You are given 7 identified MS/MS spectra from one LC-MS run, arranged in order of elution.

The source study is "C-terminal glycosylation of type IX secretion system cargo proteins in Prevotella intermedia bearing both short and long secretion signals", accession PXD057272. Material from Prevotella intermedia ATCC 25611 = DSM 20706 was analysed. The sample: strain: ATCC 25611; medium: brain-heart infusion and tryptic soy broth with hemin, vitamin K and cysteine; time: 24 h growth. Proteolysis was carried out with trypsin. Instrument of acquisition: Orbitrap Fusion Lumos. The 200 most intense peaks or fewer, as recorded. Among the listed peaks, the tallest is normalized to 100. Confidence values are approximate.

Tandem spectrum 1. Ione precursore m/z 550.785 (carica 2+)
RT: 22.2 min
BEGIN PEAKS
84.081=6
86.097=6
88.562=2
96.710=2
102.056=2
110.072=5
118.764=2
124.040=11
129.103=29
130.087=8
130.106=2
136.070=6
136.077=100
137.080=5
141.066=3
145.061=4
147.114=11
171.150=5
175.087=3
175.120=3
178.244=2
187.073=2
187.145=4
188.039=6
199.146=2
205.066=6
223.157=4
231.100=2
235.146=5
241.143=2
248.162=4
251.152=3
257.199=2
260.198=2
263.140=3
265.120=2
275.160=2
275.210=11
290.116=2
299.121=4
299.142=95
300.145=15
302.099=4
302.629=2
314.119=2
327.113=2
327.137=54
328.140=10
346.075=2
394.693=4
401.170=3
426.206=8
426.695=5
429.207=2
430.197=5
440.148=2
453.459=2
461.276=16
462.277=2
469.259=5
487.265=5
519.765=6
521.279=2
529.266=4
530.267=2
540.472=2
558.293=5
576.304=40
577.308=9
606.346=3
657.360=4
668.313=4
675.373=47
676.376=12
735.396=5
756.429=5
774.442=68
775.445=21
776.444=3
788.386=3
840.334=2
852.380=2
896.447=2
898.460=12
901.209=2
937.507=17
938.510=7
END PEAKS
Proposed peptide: YYVVDGEKK (prob. 0.99)
Identified fragments:
mz,ion
136.077,immonium Y
299.142,a2
774.442,y7
327.137,b2
675.373,y6
576.304,y5
129.103,y1-H2O
775.445,y7 M+1
937.507,y8
461.276,y4
300.145,a2 M+1
676.376,y6 M+1
275.210,y2
147.114,y1
328.140,b2 M+1
577.308,y5 M+1
130.087,y1-NH3
426.206,b3
938.510,y8 M+1
84.081,immonium K-NH3
235.146,internal YV-CO
137.080,immonium Y M+1
756.429,y7-H2O
469.259,y8²⁺
430.197,internal DGEK
558.293,y5-H2O
171.150,internal VV-CO
302.099,internal DGE
657.360,y6-H2O
263.140,internal YV
401.170,internal VDGE
776.444,y7 M+2
187.073,internal GE
462.277,y4 M+1
199.146,internal VV
130.106,y1-H2O M+1
257.199,y2-H2O
102.056,immonium E

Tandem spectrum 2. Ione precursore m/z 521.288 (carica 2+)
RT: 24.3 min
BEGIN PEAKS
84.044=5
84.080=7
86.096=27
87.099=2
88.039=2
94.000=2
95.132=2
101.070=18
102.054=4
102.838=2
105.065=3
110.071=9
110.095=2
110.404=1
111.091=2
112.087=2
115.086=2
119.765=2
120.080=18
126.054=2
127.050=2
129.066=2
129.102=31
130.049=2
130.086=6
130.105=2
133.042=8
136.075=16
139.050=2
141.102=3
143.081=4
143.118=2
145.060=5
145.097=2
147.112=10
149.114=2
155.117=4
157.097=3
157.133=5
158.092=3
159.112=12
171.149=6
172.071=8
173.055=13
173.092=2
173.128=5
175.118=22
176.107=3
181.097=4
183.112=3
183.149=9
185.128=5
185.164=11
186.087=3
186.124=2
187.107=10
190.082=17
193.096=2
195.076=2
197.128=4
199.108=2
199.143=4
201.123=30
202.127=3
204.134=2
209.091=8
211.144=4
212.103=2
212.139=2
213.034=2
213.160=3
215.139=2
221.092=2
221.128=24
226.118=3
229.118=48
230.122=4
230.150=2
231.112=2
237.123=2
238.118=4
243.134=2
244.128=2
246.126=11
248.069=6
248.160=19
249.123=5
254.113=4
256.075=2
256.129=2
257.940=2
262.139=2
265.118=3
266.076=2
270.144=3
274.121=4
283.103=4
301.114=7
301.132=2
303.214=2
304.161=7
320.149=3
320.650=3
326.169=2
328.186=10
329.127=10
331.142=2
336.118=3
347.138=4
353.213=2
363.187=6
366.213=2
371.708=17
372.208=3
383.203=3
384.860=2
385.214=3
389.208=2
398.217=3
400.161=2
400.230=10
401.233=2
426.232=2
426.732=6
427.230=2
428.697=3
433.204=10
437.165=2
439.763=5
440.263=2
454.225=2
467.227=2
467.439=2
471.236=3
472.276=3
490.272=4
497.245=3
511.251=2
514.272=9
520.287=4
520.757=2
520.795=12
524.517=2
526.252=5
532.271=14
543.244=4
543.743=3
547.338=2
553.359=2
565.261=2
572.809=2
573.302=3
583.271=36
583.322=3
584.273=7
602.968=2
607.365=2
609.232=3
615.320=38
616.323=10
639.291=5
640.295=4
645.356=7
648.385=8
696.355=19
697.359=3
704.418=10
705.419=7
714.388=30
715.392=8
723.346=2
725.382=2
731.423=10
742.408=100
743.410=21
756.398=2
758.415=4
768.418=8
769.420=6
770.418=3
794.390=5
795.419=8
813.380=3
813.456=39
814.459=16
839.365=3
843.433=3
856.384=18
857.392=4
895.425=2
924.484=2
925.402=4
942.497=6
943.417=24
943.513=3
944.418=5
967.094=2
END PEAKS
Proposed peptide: VEVVTNPGAR (prob. 0.99)
Identified fragments:
mz,ion
229.118,b2
813.456,y8
615.320,y6
201.123,a2
714.388,y7
175.118,y1
814.459,y8 M+1
328.186,b3
400.230,y4
616.323,y6 M+1
514.272,y5
715.392,y7 M+1
942.497,y9
84.044,immonium E-H2O
249.123,y5-NH3²⁺
102.054,immonium E
230.122,b2 M+1
158.092,y1-NH3
383.203,y4-NH3
202.127,a2 M+1
497.245,y5-NH3
226.118,internal PGA
924.484,y9-H2O
112.087,immonium R-NH3
401.233,y4 M+1
Likely co-fragmented peptide: VSC(cam)IGYDTK, charge 2, m/z 521.75; its peaks: y1 147.112, b2 187.107, y2 248.160, b3 347.138, y3 363.187, y4 526.252, y5 583.271, y6 696.355, y7 856.384, y8 943.417

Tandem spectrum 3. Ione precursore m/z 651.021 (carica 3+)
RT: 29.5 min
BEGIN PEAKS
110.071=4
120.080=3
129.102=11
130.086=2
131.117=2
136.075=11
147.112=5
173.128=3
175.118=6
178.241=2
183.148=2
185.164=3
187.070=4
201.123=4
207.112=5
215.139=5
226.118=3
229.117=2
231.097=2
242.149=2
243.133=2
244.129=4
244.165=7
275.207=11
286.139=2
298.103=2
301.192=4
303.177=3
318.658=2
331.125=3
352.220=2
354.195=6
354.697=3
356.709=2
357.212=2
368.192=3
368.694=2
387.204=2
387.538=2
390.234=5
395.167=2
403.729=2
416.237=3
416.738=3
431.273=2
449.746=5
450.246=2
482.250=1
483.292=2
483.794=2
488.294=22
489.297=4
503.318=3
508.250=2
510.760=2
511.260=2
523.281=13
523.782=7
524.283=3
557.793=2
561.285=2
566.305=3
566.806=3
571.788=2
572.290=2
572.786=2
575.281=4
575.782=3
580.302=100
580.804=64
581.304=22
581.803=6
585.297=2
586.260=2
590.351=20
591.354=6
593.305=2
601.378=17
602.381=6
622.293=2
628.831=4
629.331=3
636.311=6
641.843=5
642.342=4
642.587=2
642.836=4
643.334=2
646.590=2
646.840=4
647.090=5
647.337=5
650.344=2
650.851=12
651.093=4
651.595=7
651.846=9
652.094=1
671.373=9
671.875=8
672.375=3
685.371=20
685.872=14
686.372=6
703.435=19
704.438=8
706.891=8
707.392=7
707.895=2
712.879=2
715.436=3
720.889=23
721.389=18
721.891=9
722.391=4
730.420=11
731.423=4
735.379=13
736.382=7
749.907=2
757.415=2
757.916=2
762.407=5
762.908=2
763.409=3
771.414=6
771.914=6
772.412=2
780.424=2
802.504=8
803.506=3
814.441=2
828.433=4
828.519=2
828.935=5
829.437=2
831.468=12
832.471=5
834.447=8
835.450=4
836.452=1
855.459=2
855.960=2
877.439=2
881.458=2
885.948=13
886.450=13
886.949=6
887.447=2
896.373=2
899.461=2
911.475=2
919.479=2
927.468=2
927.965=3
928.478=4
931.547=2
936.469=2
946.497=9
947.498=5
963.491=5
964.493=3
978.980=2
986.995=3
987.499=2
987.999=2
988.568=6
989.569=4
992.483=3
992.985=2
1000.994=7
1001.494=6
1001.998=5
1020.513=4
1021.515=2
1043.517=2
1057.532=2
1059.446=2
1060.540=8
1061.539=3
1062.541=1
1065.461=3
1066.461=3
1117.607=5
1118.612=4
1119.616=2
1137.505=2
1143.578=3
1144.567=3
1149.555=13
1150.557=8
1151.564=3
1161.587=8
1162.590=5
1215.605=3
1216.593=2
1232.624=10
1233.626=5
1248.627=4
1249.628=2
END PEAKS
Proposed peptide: IQEHQVVEGEVISIDKK (prob. 0.99)
Identified fragments:
mz,ion
590.351,y5
703.435,y6
1149.555,b10
735.379,b6
275.207,y2
129.102,y1-H2O
834.447,b7
1150.557,b10 M+1
802.504,y7
704.438,y6 M+1
736.382,b6 M+1
988.568,y9
636.311,b5
591.354,y5 M+1
390.234,y3
1117.607,y10
147.112,y1
963.491,b8
835.450,b7 M+1
1020.513,b9
1248.627,b11
1118.612,y10 M+1
575.281,b10²⁺
989.569,y9 M+1
110.071,immonium H
368.192,b6²⁺
803.506,y7 M+1
503.318,y4
964.493,b8 M+1
575.782,b10²⁺ M+1
1151.564,b10 M+2
242.149,b2
318.658,b5²⁺
1021.515,b9 M+1
1249.628,b11 M+1
508.250,b4
1119.616,y10 M+2
931.547,y8
130.086,y1-NH3
855.459,y15²⁺
510.760,b9²⁺
511.260,b9²⁺ M+1
368.694,b6²⁺ M+1
352.220,y6²⁺
286.139,internal VEG
395.167,internal QEH
357.212,internal IDK
855.960,y15²⁺ M+1
919.479,y16²⁺
836.452,b7 M+2
482.250,b8²⁺
Likely co-fragmented peptide: YGDHLTIVGTPK, charge 2, m/z 650.85; its peaks: y2 244.165, b5 586.260, y7 715.436, y8 828.519, b8 899.461, b10 1057.532

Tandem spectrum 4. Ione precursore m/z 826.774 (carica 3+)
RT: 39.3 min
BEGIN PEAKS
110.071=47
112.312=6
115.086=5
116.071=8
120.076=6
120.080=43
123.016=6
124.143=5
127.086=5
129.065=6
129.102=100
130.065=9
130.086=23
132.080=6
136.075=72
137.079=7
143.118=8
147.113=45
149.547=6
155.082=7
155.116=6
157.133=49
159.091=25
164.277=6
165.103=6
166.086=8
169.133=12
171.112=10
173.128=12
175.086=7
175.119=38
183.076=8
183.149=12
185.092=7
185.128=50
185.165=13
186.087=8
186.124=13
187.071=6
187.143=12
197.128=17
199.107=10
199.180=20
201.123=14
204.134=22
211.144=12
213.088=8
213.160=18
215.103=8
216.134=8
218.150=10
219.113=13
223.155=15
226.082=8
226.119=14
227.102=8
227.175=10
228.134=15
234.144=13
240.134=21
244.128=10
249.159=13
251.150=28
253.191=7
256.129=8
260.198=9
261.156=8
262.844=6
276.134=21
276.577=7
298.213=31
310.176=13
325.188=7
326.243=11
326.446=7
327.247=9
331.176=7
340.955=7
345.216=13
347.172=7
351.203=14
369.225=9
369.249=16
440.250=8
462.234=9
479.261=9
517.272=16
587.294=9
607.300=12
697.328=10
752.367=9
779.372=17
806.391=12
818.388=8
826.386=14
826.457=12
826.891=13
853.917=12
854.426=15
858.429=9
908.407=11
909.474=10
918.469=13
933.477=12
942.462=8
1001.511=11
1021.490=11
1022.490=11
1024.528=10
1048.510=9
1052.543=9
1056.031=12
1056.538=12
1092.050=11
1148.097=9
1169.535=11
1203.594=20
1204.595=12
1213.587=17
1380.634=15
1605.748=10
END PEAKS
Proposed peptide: AILAFQKPDKVVM(ox)LEANDQFGK (prob. 0.99)
Identified fragments:
mz,ion
129.102,y1-H2O
185.128,b2
157.133,a2
147.113,y1
120.080,immonium F
298.213,b3
130.086,y1-NH3
204.134,y2
240.134,y4²⁺
1203.594,y11-CH4SO
779.372,y7
369.249,b4
854.426,y15²⁺ M+1
351.203,y3
186.124,y2-H2O
1204.595,y11-CH4SO M+1
853.917,y15²⁺
908.407,y8
1021.490,y9
1022.490,y9 M+1
479.261,y4
462.234,y4-NH3
440.250,internal PDKV
347.172,internal AFQ

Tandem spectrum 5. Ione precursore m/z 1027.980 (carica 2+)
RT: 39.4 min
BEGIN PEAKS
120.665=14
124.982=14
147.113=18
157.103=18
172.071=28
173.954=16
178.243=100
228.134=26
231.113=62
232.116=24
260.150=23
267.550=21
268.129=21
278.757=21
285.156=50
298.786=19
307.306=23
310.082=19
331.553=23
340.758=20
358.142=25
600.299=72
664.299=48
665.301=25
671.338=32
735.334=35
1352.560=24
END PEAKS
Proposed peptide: GNLQVM(ox)VGNLYDAPGM(ox)ESK (prob. 0.90)
Identified fragments:
mz,ion
600.299,y6-CH4SO
285.156,b3
664.299,y6
735.334,y7
671.338,y7-CH4SO
172.071,b2
665.301,y6 M+1
268.129,b3-NH3
147.113,y1

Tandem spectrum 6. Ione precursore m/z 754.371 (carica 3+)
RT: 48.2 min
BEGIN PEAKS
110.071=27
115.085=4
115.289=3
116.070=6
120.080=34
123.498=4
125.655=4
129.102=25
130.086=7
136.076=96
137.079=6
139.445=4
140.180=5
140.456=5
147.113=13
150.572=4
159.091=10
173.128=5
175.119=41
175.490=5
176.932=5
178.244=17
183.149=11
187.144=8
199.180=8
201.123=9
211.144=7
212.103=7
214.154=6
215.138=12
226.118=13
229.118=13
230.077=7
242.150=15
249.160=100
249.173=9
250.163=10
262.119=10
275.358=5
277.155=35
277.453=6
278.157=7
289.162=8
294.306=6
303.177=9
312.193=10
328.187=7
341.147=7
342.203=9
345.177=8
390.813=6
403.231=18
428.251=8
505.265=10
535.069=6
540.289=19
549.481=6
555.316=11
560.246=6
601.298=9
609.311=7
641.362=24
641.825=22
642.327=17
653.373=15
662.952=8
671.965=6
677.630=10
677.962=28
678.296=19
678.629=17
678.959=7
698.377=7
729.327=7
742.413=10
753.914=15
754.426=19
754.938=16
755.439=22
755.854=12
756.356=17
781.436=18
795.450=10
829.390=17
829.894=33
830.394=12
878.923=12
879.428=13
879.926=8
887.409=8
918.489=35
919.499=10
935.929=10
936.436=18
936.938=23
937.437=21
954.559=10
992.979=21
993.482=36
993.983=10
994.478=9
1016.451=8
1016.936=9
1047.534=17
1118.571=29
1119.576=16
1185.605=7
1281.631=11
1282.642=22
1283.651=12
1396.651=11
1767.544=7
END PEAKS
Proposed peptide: YLLDVFNDYAEHQLHIDR (prob. 0.99)
Identified fragments:
mz,ion
249.160,a2
136.076,immonium Y
175.119,y1
993.482,y16²⁺ M+1
277.155,b2
918.489,y7
120.080,immonium F
829.894,y13²⁺ M+1
1118.571,y9
110.071,immonium H
936.938,y15²⁺ M+1
992.979,y16²⁺
937.437,y15²⁺ M+2
540.289,y4
403.231,y3
936.436,y15²⁺
781.436,y6
829.390,y13²⁺
1047.534,y8
1119.576,y9 M+1
653.373,y5
242.150,internal QL
229.118,internal LD
879.428,y14²⁺ M+1
830.394,y13²⁺ M+2
878.923,y14²⁺
1396.651,y11
1281.631,y10
993.983,y16²⁺ M+2
250.163,a2 M+1
505.265,b4
262.119,internal FN
919.499,y7 M+1
201.123,internal LD-CO
342.203,internal LLD
994.478,y16²⁺ M+3
879.926,y14²⁺ M+2
230.077,internal ND
328.187,internal LDV
278.157,b2 M+1
137.079,immonium Y M+1
214.154,internal QL-CO

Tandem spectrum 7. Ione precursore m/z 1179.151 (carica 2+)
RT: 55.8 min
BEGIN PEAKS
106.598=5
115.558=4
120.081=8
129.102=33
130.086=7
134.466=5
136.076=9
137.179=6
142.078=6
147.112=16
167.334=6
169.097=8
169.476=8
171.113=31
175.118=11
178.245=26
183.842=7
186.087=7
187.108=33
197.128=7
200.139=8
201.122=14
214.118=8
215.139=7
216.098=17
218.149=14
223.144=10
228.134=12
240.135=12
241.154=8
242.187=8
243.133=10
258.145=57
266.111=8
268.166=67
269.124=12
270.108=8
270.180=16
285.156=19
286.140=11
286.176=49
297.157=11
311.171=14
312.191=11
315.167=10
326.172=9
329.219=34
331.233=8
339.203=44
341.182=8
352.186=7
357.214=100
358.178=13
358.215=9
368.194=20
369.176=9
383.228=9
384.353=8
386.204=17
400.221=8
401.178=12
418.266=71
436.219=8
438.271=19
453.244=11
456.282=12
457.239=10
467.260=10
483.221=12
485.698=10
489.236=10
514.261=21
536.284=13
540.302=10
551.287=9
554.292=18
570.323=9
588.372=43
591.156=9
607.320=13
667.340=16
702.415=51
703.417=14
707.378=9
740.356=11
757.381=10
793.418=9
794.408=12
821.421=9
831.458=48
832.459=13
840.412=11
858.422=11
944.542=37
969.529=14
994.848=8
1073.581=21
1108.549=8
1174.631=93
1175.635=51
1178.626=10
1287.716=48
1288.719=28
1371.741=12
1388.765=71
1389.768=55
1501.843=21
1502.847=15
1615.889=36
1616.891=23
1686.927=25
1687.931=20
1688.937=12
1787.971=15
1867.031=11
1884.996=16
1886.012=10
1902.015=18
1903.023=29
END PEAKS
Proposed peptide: VSVAVNTANLTITEIENGISLAK (prob. 0.99)
Identified fragments:
mz,ion
357.214,b4
1174.631,y11
1388.765,y13
418.266,y4
268.166,b3-H2O
258.145,internal SVA
1389.768,y13 M+1
1175.635,y11 M+1
702.415,y7
286.176,b3
831.458,y8
1287.716,y12
339.203,b4-H2O
588.372,y6
944.542,y9
1615.889,y15
329.219,a4
129.102,y1-H2O
187.108,b2
171.113,internal VA
1903.023,y18 M+1
1288.719,y12 M+1
1686.927,y16
1616.891,y15 M+1
1073.581,y10
1501.843,y14
1687.931,y16 M+1
285.156,internal AVN
438.271,b5-H2O
1902.015,y18
386.204,internal AVNT
216.098,internal NT
147.112,y1
1884.996,y18-NH3
270.180,internal VAV
1502.847,y14 M+1
1787.971,y17
969.529,b10
201.122,y2-NH3
703.417,y7 M+1
218.149,y2
832.459,y8 M+1
456.282,b5
228.134,internal NL
240.135,internal SVA-H2O
1688.937,y16 M+2
401.178,internal NTAN
1371.741,y13-NH3
297.157,internal VNT-H2O
1886.012,y18-NH3 M+1
243.133,internal EI
315.167,internal VNT
358.215,b4 M+1
570.323,b6
200.139,y2-H2O
169.097,b2-H2O
400.221,internal TANL
331.233,y3
214.118,internal VN
215.139,internal LT
186.087,internal AN
130.086,y1-NH3
197.128,internal LT-H2O